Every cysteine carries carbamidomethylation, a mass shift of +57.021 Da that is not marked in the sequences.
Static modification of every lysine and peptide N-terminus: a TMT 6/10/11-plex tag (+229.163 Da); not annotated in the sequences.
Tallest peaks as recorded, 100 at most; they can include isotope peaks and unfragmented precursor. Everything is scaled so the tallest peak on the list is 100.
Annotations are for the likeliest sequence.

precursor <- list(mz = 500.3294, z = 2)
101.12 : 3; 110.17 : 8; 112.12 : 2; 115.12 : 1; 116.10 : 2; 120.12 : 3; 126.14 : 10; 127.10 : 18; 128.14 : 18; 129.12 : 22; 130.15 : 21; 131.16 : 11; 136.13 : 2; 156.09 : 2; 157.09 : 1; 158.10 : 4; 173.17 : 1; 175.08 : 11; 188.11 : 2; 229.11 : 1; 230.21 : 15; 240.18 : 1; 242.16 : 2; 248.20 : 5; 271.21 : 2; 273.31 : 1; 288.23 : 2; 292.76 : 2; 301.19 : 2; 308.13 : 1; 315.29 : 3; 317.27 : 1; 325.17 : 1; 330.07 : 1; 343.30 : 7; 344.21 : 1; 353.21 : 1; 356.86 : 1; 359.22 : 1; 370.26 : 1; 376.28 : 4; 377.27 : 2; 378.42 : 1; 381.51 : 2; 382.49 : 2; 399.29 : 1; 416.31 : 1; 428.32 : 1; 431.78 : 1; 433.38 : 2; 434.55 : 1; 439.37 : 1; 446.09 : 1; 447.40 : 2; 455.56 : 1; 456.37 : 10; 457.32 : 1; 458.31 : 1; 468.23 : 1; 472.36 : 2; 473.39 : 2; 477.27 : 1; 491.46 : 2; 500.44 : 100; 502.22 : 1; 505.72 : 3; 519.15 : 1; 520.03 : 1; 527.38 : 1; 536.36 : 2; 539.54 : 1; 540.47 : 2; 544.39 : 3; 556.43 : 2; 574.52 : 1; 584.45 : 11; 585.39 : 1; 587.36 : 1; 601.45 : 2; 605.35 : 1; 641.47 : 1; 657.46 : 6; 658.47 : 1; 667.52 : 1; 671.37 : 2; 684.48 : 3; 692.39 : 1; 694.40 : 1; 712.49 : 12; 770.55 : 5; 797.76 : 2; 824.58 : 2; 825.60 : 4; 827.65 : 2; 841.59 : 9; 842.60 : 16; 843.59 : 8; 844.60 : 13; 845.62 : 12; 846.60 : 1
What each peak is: y1 +R = 175.08; y2 +I = 288.23; y3 +A = 359.22; y4 +N = 473.39; y5 +A = 544.39; y6 +I = 657.46; b1 +L = 343.30; b2 +I = 456.37; b3 +A = 527.38; b4 +N = 641.47; b5 +A = 712.49; b6 +I = 825.60; y1-NH3 = 158.10; y2-NH3 = 271.21; b5-H2O = 694.40; a1 = 315.29; a2 = 428.32; a5 = 684.48; prec-H2O^2 = 491.46; b2 isotope = 457.32; y6 isotope = 658.47
Suggested sequence: LIANAIR [high]
Mods: only the fixed ones
Calculated mass: 998.6440 Da
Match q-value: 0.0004
Protein match: [F-actin]-monooxygenase MICAL2 (MICAL2, O94851)
Residues: 1534-1540
Protein's organism: Homo sapiens
Measured neutral mass: 998.644 Da

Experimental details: Biological source: Homo sapiens. Enzyme: trypsin. Run on Orbitrap Fusion, fragmented with HCD. Fragment m/z values are accurate only to about 0.5.